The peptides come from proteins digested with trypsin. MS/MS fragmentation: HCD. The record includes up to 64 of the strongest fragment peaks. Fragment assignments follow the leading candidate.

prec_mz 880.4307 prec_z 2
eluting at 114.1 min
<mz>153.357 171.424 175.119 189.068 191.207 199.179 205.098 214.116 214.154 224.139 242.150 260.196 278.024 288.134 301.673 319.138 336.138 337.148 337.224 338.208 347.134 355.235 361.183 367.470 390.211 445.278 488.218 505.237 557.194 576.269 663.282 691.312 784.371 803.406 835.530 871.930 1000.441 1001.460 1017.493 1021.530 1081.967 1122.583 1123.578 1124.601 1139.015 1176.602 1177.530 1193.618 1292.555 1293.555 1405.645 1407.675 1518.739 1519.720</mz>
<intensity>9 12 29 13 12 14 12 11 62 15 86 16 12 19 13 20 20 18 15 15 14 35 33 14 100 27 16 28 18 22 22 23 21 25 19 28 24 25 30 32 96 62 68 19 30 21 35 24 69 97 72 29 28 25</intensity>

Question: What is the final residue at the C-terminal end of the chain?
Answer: R = arginine.

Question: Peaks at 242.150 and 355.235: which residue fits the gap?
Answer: The step is 113.085; leucine or isoleucine (L/I) has residue mass 113.084 and matches it.

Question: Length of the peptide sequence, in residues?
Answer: Peptide length = 16 residues.

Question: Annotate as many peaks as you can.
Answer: y1 (175.12), y4 (390.21), y5 (505.24), y6 (576.27), y8 (803.41), y10 (1017.49), y11 (1177.53), y12 (1292.56), y13 (1405.65), y14 (1518.74), b2 (242.15), b3 (355.24), y5-17 (488.22), b2-18 (224.14), b3-18 (337.22), b3-17 (338.21), a2 (214.15), parent-17(2+) (871.93), y12 isotope (1293.56)

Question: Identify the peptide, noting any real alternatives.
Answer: QIIIDC(+57.02)DVLNADGGTR (confidence 90%)

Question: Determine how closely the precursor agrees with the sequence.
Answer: The mass error is -5.8 ppm, as the calculated m/z is 880.4358.